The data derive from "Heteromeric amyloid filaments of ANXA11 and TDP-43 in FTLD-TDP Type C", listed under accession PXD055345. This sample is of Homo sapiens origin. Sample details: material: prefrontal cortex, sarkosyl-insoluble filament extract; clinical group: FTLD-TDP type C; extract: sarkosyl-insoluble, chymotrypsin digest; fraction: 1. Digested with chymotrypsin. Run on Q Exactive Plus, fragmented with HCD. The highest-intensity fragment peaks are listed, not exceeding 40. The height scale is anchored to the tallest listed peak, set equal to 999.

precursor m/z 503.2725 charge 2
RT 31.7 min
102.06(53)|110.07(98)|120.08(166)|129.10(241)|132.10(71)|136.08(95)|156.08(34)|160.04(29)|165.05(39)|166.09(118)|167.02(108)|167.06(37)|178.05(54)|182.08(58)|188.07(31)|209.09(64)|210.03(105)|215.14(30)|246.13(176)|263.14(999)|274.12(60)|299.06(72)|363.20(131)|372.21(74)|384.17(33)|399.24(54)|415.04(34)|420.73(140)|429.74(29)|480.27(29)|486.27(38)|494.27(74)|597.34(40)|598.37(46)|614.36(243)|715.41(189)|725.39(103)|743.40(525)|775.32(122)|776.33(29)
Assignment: RLESKEPF (99%)
Modifications: none
Molecular formula: C45H72N12O14
Calculated monoisotopic mass: 1004.5291 Da
Precursor mass error: +1.3 ppm
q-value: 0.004
From protein: RNA-binding Raly-like protein (RALYL, Q86SE5)
Residues whose order the peaks leave open: R1-E3
Marked peaks: y2 at 263.14 | b6 at 743.40 | b5 at 614.36 | a6 at 715.41 | imm(F) at 120.08 | b7^2 at 420.73 | b6-H2O^2 at 363.20 | y1 at 166.09 | b6-H2O at 725.39 | b6^2 at 372.21 | p-H2O^2 at 494.27 | b3 at 399.24 | imm(E) at 102.06 | b5-NH3 at 597.34 | b4 at 486.27